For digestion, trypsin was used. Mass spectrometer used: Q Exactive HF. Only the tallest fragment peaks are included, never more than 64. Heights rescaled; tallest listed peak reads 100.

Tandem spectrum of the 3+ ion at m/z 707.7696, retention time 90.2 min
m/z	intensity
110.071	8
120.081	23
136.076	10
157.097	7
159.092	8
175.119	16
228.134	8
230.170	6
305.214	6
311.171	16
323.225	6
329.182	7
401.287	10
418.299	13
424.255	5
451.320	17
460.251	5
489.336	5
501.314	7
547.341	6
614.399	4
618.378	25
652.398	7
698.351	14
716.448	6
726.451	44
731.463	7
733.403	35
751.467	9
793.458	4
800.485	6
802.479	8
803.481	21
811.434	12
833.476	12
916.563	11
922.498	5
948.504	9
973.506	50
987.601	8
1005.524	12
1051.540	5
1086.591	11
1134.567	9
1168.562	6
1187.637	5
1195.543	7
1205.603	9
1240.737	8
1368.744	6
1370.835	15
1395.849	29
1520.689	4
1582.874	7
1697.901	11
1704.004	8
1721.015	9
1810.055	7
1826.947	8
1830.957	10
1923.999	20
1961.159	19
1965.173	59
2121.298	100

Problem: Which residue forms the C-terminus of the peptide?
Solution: R (arginine).

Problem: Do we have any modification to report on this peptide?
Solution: Yes, this peptide carries a TMTpro tag on the N-terminus and a TMTpro tag on K6.

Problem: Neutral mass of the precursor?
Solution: 2120.287 Da [(m/z − 1.00728) × 3].

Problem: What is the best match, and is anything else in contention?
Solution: [+304.2071]-ISFVPK[+304.2071]DPIDLLR [high]

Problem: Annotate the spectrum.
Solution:
- imm(F), 120.081
- y1, 175.119
- intact tag, 305.214
- y3, 401.287
- b1, 418.299
- b3, 652.398
- y6, 726.451
- b4, 751.467
- y9, 1370.835
- b7, 1395.849
- y12, 1704.004
- b10, 1721.015
- prec, 2121.298

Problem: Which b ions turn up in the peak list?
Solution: b1, b3, b4, b7 and b10.

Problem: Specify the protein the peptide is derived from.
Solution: FERM and PDZ domain-containing protein 4 (Frmpd4, A0A8I6ALA6), residues 287 to 299.

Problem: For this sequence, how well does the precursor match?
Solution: Calc. m/z 707.7691, error +0.7 ppm.